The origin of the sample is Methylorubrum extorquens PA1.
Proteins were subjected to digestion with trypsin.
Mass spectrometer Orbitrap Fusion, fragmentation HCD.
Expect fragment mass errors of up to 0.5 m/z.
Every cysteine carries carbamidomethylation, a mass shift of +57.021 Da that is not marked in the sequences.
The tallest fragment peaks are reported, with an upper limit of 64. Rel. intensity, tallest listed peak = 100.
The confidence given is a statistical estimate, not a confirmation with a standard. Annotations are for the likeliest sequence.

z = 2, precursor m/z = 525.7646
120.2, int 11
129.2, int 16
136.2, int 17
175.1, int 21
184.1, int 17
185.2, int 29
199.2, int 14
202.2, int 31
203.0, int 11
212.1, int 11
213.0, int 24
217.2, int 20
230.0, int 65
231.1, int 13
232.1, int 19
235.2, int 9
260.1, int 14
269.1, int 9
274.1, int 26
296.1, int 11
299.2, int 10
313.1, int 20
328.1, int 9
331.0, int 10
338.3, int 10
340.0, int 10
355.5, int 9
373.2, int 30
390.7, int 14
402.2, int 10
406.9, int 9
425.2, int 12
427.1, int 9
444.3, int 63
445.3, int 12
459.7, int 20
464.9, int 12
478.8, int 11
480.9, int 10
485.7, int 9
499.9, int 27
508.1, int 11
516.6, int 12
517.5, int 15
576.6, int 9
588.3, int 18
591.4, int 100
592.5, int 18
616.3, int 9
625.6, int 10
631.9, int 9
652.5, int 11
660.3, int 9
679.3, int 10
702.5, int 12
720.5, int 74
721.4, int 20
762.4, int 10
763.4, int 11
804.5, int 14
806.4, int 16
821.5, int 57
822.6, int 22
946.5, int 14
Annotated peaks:
175.1 → y1
202.2 → a2
212.1 → b2-H2O
213.0 → b2-NH3
230.0 → b2
274.1 → y2
313.1 → b3-H2O
331.0 → b3
373.2 → y3
444.3 → y4
445.3 → y4 13C
591.4 → y5
592.5 → y5 13C
660.3 → b6-H2O
720.5 → y6
721.4 → y6 13C
821.5 → y7
822.6 → y7 13C
First choice: NDTEFAVVR - 0.99
Modified residues: none
Molecular formula: C45H71N13O16
Monoisotopic mass: 1049.5142 Da
Explained intensity: 51%
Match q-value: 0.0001
Species: Methylorubrum extorquens
Measured neutral mass: 1049.515 Da
Order not fixed by the main ion series: N1-D2